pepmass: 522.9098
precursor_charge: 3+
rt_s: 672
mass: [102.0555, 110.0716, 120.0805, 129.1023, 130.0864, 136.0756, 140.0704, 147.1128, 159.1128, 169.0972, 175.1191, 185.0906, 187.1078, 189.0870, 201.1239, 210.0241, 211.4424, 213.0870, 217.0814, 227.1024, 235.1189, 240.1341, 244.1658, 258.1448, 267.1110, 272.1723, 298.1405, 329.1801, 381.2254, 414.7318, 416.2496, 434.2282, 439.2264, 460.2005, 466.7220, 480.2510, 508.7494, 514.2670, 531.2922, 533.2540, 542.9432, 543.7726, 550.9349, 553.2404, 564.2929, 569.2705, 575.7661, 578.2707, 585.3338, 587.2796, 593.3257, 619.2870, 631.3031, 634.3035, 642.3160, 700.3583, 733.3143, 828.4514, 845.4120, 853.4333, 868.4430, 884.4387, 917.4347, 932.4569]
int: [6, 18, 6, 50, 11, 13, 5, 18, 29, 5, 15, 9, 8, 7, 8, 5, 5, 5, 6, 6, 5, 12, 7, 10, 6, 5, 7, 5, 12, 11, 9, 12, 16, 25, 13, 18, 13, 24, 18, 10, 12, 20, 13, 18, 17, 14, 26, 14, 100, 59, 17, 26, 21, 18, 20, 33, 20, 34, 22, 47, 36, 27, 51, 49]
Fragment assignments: {"147.1128": "y1", "480.2510": "y4", "593.3257": "y5", "845.4120": "y7", "932.4569": "y8", "466.7220": "y8++", "575.7661": "y10++", "619.2870": "y11++", "129.1023": "y1-H2O", "130.0864": "y1-NH3", "416.2496": "y4-CH4SO", "587.2796": "y11-CH4SO++", "213.0870": "b2-H2O", "102.0555": "a1", "110.0716": "immonium H"}
Top hit: ETVSAM[Oxidation]SDHIVM[Oxidation]SK [99%]
Calculated mass: 1565.7065 Da | Error: +0.7 ppm | Explained intensity: 29% | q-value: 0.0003 | Order taken from the database: E1-V3, A5-M6, D8-H9, V11-S13

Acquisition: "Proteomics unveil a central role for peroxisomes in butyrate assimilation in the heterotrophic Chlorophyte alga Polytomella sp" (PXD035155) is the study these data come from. Origin (species): Polytomella sp. SAG 198.80. Conditions of this sample: strain: SAG 198.80; material: cells; medium: HBP medium with butyrate (1 gC/L); time: exponential growth phase. Digestion: trypsin. Instrument = Q Exactive HF.